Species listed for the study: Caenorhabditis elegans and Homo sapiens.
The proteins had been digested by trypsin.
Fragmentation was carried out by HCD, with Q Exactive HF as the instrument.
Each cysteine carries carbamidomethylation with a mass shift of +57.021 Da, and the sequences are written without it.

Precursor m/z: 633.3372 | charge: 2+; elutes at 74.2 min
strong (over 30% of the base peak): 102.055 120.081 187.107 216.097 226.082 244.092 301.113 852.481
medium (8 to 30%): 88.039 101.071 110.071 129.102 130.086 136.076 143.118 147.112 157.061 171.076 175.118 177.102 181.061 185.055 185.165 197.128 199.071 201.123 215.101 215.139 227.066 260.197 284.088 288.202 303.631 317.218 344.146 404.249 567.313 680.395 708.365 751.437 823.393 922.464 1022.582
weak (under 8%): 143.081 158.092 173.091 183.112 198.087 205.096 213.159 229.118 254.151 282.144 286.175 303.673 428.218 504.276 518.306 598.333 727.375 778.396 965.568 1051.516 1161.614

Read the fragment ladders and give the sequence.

At charge 2+, a precursor m/z of 633.3372 gives a neutral mass of 1264.660 Da.

The y ions, taken from the C-terminus, build up from water plus a proton (19.018):
y1 147.112: +128.094 = K
y2 260.197: +113.085 = L/I
y3 317.218: +57.021 = G
y4 404.249: +87.031 = S
y5 567.313: +163.064 = Y
y6 680.395: +113.082 = L/I
y7 751.437: +71.042 = A
y8 852.481: +101.044 = T
y9 965.568: +113.087 = L/I
y10 1022.582: +57.014 = G
Gap from the last y ion to MH+: 243.09 = a gap consistent with D + Q, or E + N, or G + W

The b-ion series, read from the N-terminus, with a start of 1.007 (one proton):
b2 244.092: +243.085 = a gap consistent with D + Q, or E + N, or G + W
b3 301.113: +57.021 = G

These singly charged ions give only part of the sequence: <gap 243.085>GLTALYSGLK. Read L as L or I.

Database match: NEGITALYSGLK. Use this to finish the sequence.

NE weighs 243.086, for the gap of 243.085.
Total: 1264.666 Da calculated, 1264.660 Da from the precursor.

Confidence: secure
Explained peaks:
147.112 y_1
260.197 y_2
317.218 y_3
404.249 y_4
567.313 y_5
680.395 y_6
751.437 y_7
852.481 y_8
965.568 y_9
1022.582 y_10
244.092 b_2
301.113 b_3
129.102 y_1-H2O
130.086 y_1-NH3
226.082 b_2-H2O
227.066 b_2-NH3
284.088 b_3-NH3
216.097 a_2
173.091 internal-TA
197.128 internal-IT-H2O
215.139 internal-IT
286.175 internal-ITA
102.055 imm. E
136.076 imm. Y